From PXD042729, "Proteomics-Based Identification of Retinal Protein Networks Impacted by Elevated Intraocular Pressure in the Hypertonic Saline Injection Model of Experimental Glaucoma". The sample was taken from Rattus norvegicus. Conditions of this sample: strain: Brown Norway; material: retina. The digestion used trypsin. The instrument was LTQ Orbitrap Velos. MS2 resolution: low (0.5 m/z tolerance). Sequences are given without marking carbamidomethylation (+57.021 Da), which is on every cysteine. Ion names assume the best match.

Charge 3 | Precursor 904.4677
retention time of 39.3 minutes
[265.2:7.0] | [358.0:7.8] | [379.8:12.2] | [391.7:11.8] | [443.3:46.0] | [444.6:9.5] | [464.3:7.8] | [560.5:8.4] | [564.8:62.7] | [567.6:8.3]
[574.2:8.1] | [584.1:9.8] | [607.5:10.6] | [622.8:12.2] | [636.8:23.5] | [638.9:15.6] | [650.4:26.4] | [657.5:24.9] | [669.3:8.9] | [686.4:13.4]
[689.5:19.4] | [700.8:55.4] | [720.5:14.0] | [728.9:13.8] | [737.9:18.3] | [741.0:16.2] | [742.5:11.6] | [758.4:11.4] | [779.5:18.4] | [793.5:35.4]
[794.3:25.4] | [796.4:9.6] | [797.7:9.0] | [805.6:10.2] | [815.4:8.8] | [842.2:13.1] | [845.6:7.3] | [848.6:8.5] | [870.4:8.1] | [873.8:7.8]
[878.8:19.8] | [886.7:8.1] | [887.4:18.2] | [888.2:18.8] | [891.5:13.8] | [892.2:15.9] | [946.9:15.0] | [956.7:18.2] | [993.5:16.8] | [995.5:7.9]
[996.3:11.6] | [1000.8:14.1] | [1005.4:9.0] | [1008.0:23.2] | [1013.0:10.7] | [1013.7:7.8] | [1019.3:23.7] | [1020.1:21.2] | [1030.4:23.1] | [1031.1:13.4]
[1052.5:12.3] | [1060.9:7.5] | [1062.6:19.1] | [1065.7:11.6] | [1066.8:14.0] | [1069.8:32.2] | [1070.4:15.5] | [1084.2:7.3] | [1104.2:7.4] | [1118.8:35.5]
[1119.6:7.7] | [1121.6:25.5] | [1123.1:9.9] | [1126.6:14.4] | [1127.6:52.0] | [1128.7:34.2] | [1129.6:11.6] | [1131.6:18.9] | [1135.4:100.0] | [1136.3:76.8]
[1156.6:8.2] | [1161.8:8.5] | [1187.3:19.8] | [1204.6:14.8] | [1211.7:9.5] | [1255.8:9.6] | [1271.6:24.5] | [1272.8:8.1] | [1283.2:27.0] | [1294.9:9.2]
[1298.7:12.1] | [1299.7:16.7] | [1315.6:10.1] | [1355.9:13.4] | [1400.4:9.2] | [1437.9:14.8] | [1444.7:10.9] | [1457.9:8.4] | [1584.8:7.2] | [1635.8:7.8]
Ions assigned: 443.3 -> y4 | 574.2 -> y5 | 1030.4 -> y9 | 1127.6 -> y10 | 842.2 -> y15(2+) | 1299.7 -> y22(2+) | 1271.6 -> b10 | 700.8 -> b11(2+) | 728.9 -> b12(2+) | 1584.8 -> b13 | 1013.0 -> b17(2+) | 1069.8 -> b18(2+) | 1135.4 -> b19(2+) | 1283.2 -> b22(2+) | 669.3 -> y6-H2O | 1128.7 -> y10 M+1
Candidates: {"LLIEM[Oxidation]EQRLEQGQPIDDLMPAQK": "high, 99%"}
Mods: oxidation on M5 | Calculated mass: 2710.3670 Da | Error: +5.3 ppm | Matched intensity: 27% | Cleavages seen: 11 of 22 | Source protein: Creatine kinase B-type (Ckb, P07335) | Location: 359-381 | Species: Rattus norvegicus | Order not shown by the fragments: L2-R8, L9-E10, I15-D17, P20-Q22